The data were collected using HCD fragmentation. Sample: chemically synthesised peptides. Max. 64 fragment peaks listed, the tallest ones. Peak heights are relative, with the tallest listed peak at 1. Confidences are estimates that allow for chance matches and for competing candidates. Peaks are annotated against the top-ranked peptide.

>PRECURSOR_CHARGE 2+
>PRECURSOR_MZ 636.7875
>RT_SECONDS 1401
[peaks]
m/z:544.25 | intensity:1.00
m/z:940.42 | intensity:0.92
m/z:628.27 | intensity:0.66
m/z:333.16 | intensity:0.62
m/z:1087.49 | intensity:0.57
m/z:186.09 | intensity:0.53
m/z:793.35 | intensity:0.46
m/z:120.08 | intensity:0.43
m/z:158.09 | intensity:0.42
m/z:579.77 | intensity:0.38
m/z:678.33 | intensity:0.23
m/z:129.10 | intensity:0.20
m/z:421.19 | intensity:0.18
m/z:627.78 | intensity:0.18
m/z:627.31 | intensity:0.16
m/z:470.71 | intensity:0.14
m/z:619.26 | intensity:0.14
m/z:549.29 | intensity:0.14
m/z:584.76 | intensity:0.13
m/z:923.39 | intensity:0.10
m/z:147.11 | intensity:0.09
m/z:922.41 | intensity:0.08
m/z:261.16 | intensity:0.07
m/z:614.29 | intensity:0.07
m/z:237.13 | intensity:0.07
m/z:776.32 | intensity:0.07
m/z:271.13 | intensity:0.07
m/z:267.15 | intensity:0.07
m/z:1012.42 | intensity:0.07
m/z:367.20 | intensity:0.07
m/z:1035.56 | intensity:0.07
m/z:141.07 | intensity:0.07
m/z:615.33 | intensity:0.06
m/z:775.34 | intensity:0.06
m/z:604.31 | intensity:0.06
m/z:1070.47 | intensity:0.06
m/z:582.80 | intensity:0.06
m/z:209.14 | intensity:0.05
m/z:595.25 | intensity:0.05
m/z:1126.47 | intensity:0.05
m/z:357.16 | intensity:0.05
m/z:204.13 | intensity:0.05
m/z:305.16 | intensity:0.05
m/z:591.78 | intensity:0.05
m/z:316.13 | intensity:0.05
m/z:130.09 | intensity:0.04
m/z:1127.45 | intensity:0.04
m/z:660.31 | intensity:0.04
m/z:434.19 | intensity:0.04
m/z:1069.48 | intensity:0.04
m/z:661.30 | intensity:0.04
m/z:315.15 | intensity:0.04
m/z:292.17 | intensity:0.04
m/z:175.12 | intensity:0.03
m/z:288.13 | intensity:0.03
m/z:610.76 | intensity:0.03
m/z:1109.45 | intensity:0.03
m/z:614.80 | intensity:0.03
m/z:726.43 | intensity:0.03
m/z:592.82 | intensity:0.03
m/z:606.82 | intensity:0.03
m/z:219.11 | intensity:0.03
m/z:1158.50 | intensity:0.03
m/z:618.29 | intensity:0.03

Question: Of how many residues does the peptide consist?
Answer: 10 residues.

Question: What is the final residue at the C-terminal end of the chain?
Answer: The residue is lysine (K).

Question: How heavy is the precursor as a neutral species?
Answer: 1271.560 Da, obtained as 2 × (m/z − 1.00728).

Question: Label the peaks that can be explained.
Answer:
m/z 120.08: Imm-F
m/z 129.10: y1-H2O
m/z 130.09: y1-NH3
m/z 147.11: y1
m/z 158.09: a2
m/z 186.09: b2
m/z 219.11: internal AF
m/z 261.16: y2
m/z 305.16: a3
m/z 315.15: b3-H2O
m/z 316.13: b3-NH3
m/z 333.16: b3
m/z 421.19: y3
m/z 470.71: y7(2+)
m/z 544.25: y8(2+)
m/z 549.29: y4
m/z 579.77: y9(2+)
m/z 595.25: b5
m/z 627.78: prec-H2O(2+)
m/z 628.27: prec-NH3(2+)
m/z 660.31: y5-H2O
m/z 661.30: y5-NH3
m/z 678.33: y5
m/z 775.34: y6-H2O
m/z 776.32: y6-NH3
m/z 793.35: y6
m/z 922.41: y7-H2O
m/z 923.39: y7-NH3
m/z 940.42: y7
m/z 1012.42: b8
m/z 1069.48: y8-H2O
m/z 1070.47: y8-NH3
m/z 1087.49: y8
m/z 1126.47: b9

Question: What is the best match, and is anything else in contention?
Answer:
- NAFFDEKC[Carbamidomethyl]NK, 0.99

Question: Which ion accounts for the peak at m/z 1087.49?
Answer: m/z 1087.49 is due to y8, that is, the last 8 residues (FFDEKCNK), charge 1+.